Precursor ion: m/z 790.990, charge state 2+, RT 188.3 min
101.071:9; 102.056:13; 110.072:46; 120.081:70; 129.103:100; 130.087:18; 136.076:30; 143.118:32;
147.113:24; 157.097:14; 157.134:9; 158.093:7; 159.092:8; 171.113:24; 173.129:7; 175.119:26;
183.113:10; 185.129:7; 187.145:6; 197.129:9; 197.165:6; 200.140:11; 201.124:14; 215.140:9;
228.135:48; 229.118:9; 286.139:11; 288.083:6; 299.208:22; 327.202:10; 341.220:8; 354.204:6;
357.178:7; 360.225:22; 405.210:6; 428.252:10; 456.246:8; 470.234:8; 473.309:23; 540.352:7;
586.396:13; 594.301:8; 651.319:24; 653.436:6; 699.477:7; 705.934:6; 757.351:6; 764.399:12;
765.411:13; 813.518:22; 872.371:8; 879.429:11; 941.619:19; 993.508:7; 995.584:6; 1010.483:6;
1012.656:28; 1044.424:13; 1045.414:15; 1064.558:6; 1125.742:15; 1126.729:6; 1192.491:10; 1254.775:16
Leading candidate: GLGVEIAKNIILGGVK - 99%
Mods: none
Elemental formula: C72H129N19O20
Calculated monoisotopic mass: 1579.9661 Da
From protein: Ubiquitin-like modifier-activating enzyme 1 (UBA1, P22314)
Organism: Homo sapiens
Peak annotations: y1 (147.113); y4 (360.225); y5 (473.309); y6 (586.396); y7 (699.477); y8 (813.518); y9 (941.619); y10 (1012.656); y11 (1125.742); y12 (1254.775); y14^2+ (705.934); b2 (171.113); b3 (228.135); b4 (327.202); b5 (456.246); b10 (995.584); y1-H2O (129.103); y1-NH3 (130.087); a2 (143.118); a3 (200.140); a4 (299.208); a5 (428.252); int. GVE (286.139); int. NII (341.220); imm E (102.056)

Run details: The sample derives from Homo sapiens. Conditions of this sample: material: peripheral blood mononuclear cells; treatment: inflammatory stimulation; extract: cytoplasmic protein fraction; method: Q Exactive, shotgun LC-MS/MS. The proteins had been digested by trypsin. Fragmentation used: HCD.